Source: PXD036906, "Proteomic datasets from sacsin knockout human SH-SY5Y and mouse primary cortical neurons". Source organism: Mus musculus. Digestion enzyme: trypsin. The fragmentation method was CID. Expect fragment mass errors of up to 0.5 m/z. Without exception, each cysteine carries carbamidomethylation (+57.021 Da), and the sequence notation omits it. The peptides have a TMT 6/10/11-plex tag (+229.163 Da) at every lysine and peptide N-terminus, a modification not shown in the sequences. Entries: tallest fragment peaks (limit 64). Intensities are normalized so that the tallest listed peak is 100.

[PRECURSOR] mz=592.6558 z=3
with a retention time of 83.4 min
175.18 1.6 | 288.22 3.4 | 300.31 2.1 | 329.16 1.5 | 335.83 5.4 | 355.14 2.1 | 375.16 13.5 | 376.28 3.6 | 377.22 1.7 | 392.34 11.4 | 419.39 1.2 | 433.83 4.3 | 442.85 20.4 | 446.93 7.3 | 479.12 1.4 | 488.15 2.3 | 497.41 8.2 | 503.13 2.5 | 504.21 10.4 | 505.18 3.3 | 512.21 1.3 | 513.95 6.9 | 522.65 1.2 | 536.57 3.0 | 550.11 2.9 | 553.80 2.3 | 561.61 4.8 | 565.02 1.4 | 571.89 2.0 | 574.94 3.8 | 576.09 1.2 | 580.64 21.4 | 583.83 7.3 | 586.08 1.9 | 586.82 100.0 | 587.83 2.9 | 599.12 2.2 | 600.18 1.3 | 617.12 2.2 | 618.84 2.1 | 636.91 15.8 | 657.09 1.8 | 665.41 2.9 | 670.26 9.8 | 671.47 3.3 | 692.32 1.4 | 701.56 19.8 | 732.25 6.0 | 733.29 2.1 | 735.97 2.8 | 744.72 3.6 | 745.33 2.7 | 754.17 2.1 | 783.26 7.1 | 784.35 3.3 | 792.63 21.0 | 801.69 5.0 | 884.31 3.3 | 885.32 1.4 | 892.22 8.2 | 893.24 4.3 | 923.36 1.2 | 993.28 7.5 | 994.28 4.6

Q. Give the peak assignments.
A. {"288.22": "y2 +LR", "375.16": "y3 +S", "504.21": "y4 +E", "617.12": "y5 +L", "732.25": "y6 +D", "892.22": "y7 +C", "993.28": "y8 +T", "497.41": "y8++", "553.80": "y9++ +L", "670.26": "b4", "783.26": "b5 +L", "392.34": "b5++", "884.31": "b6 +T", "442.85": "b6++", "636.91": "b9++ +CDL", "701.56": "b10++ +E", "744.72": "b11++ +S", "792.63": "b12-H2O++", "586.82": "prec-H2O+++", "376.28": "y3 M+1", "505.18": "y4 M+1", "733.29": "y6 M+1", "784.35": "b5 M+1", "885.32": "b6 M+1", "893.24": "y7 M+1", "994.28": "y8 M+1"}

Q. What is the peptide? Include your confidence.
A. QLQALTCDLESLR
Estimated confidence: very strong